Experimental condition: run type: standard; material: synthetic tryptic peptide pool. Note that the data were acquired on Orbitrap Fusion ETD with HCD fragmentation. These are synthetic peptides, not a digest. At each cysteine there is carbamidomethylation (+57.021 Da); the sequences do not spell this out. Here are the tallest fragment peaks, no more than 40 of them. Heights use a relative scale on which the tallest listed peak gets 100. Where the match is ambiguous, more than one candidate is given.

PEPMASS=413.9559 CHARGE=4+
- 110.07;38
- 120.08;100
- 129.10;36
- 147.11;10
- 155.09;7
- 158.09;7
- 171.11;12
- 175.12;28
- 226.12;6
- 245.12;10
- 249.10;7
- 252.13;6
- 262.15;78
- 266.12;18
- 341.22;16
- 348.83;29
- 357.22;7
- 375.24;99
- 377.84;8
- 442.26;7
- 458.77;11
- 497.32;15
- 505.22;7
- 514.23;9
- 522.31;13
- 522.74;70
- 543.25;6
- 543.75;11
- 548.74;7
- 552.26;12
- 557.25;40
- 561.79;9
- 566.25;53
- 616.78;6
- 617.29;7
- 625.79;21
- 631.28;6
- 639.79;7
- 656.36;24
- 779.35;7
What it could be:
* HQQHQRGGDSFLSR: almost certain
Mods: none
Monoisotopic mass: 1651.7927 Da
Error: +1.1 ppm
Share of listed intensity explained: 71%
Residues the ladder does not order: H1-Q2, Q3-H4, Q5-D9
Ions assigned: 120.08 [immonium F]; 375.24 [y3]; 262.15 [y2]; 522.74 [b9++]; 566.25 [b10++]; 557.25 [b10-H2O++]; 110.07 [immonium H]; 348.83 [b9+++]; 175.12 [y1]; 266.12 [b2]; 522.31 [y4]; 245.12 [y2-NH3]; 561.79 [y10++]; 377.84 [b10+++]; 639.79 [b11++]; 357.22 [y3-H2O]; 158.09 [y1-NH3]; 249.10 [b2-NH3]